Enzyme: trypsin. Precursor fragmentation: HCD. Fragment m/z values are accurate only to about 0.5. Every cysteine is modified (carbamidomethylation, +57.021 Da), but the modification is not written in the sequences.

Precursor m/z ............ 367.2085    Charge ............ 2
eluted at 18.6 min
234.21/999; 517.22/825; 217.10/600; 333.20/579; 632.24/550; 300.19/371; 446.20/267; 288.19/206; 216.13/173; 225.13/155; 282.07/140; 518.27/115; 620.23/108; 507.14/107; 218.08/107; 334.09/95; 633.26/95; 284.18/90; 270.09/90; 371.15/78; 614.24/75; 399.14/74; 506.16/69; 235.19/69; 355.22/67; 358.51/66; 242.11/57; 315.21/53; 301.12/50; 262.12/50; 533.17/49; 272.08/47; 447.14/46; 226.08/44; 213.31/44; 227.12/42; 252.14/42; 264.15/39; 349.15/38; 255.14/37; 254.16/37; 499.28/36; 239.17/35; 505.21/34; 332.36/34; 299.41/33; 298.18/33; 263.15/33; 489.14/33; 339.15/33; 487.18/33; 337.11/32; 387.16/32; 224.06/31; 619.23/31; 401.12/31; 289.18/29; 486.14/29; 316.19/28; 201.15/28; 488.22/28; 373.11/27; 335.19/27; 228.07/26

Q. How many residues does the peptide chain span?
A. Residue count: 7.

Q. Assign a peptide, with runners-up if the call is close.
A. TDALVSK
Certainty: high, 99%
Lower-ranked matches: none close

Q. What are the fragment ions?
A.
216.13  y2-H2O
217.10  b2
234.21  y2
270.09  b3-H2O
288.19  b3
333.20  y3
401.12  b4
446.20  y4
447.14  y4+i
499.28  y5-H2O
517.22  y5
518.27  y5+i
632.24  y6
633.26  y6+i

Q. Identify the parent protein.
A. Putative ABC transporter substrate-binding lipoprotein YvgL (yvgL, O32208), residues 198 to 204.

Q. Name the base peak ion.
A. The identity of the m/z 234.21 peak is y2: the last 2 residues (SK), charge 1+.

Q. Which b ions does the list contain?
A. b2, b3 and b4.